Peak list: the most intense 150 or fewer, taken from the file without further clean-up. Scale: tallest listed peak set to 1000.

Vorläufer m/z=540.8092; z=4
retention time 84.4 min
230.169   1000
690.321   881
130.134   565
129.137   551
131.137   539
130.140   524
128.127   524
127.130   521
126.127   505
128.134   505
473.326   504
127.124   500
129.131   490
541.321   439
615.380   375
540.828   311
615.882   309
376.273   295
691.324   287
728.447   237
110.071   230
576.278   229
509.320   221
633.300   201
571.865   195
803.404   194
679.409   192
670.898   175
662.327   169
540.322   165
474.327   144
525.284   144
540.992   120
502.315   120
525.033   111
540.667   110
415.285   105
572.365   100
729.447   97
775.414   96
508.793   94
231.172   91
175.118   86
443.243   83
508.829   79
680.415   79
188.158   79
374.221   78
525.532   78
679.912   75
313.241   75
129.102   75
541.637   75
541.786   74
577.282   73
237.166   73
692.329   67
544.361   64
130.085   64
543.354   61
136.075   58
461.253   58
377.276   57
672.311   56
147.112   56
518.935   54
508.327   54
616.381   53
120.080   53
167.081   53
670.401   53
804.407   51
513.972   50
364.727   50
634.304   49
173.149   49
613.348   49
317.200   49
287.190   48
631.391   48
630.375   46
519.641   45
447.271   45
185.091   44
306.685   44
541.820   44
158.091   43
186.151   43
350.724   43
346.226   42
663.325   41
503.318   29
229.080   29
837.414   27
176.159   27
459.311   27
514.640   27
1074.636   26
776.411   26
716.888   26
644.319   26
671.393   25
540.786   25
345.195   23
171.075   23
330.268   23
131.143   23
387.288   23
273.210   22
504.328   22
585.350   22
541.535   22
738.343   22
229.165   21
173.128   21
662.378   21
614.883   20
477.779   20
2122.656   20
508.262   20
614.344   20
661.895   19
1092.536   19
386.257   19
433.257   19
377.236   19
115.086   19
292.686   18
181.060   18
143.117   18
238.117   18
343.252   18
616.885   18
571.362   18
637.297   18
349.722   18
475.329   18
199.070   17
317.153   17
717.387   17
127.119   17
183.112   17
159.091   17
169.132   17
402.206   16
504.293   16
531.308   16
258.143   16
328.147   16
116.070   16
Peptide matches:
  [TMT6plex]-GSSDGGLQSGK[TMT6plex]PSAPK[TMT6plex] (almost certain)
Modified residues: a TMT 6/10/11-plex tag on the N-terminus, a TMT 6/10/11-plex tag on K11 and a TMT 6/10/11-plex tag on K16
Molecular formula: C84[13C]12H161N22[15N]3O30
Monoisotopic mass: 2159.2155 Da
Error: -3.6 ppm
Backbone bonds with an ion: 15 of 15
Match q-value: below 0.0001
Order taken from the database: none
Peak assignments:
mz,ion
376.273,y1
473.326,y2
237.166,y2 2+
544.361,y3
631.391,y4
728.447,y5
364.727,y5 2+
543.354,y6 2+
571.865,y7 2+
615.380,y8 2+
679.409,y9 2+
287.190,b1
374.221,b2
461.253,b3
576.278,b4
633.300,b5
690.321,b6
803.404,b7
716.888,b11 2+
670.401,y9-H2O 2+
670.898,y9-NH3 2+
443.243,b3-H2O
672.311,b6-H2O
346.226,a2
433.257,a3
662.327,a6
775.414,a7
167.081,internal PS-H2O
185.091,internal PS
387.288,internal GK[TMT6plex]-CO
415.285,internal GK[TMT6plex]
502.315,internal SGK[TMT6plex]
630.375,internal QSGK[TMT6plex]
230.169,whole tag
126.127,tag reporter
127.119,tag reporter
127.124,tag reporter
127.130,tag reporter
128.127,tag reporter
128.134,tag reporter
129.131,tag reporter
129.137,tag reporter
130.134,tag reporter
130.140,tag reporter
131.137,tag reporter
131.143,tag reporter
231.172,whole tag isotope
377.276,y1 isotope
474.327,y2 isotope
475.329,y2 2nd isotope
503.318,internal SGK[TMT6plex] isotope
572.365,y7 2+ isotope
577.282,b4 isotope
615.882,y8 2+ isotope
616.381,y8 2+ 2nd isotope
616.885,y8 2+ 3rd isotope
634.304,b5 isotope
663.325,a6 isotope
679.912,y9 2+ isotope
680.415,y9 2+ 2nd isotope
691.324,b6 isotope
692.329,b6 2nd isotope
717.387,b11 2+ isotope
729.447,y5 isotope
776.411,a7 isotope
804.407,b7 isotope

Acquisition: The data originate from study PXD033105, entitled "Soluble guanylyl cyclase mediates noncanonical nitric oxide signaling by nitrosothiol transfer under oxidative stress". Species in the dataset: Mus musculus and Rattus norvegicus. The digestion used trypsin. The instrument was Q Exactive HF.